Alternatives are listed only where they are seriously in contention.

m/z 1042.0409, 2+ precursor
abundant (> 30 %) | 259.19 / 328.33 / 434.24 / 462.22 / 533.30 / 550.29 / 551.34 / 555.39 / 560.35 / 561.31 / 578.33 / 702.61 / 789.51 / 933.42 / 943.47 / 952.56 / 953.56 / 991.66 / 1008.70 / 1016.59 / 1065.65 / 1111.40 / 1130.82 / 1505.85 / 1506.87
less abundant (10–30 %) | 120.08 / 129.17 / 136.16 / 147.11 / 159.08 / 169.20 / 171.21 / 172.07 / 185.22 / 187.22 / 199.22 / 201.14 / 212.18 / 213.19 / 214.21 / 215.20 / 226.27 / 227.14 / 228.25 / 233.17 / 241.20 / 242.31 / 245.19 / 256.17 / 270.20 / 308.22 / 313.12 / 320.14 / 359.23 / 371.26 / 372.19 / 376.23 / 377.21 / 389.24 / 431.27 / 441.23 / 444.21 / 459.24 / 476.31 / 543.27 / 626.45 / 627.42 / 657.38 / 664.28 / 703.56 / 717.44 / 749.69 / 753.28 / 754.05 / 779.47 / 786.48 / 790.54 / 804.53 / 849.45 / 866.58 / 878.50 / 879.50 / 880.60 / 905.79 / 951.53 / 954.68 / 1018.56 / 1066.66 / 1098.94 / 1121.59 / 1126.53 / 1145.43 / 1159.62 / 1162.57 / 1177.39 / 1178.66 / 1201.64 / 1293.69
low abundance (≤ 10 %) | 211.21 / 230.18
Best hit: GNSYGVPDDLLYSFPVVIK
How sure: confident
Mods: none | Precursor error: -0.1 ppm | Explained intensity: 42% | Cleavages seen: 12 of 18 | Protein: Malate dehydrogenase, cytoplasmic (MDH1, P40925) | Precursor neutral mass: 2082.067 Da | Order not shown by the fragments: G1-N2, Y4-V6, P7-D8, P15-V16, V17-I18
Annotation: 555.39: y5; 561.31: b6-NH3; 952.56: y8; 533.30: y9++; 1505.85: y13; 560.35: b6-H2O; 789.51: y7; 462.22: b5-NH3; 702.61: y6; 1506.87: y13 13C; 550.29: a6; 578.33: b6; 259.19: b3; 953.56: y8 13C; 1065.65: y9; 1018.56: b10; 129.17: y1-H2O; 1178.66: y10; 359.23: y3; 136.16: Y immonium; 1066.66: y9 13C; 790.54: y7 13C; 657.38: b7-H2O; 147.11: y1; 120.08: F immonium; 703.56: y6 13C; 241.20: b3-H2O; 1293.69: y11; 172.07: b2

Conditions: Biological source: Homo sapiens. Conditions of this sample: method: HCD, ion trap MS2, MaxQuant peak list partition of pooled runs; content: spectra pooled from all runs. Proteolysis: trypsin. Fragment masses are of low resolution, good to about 0.5 m/z.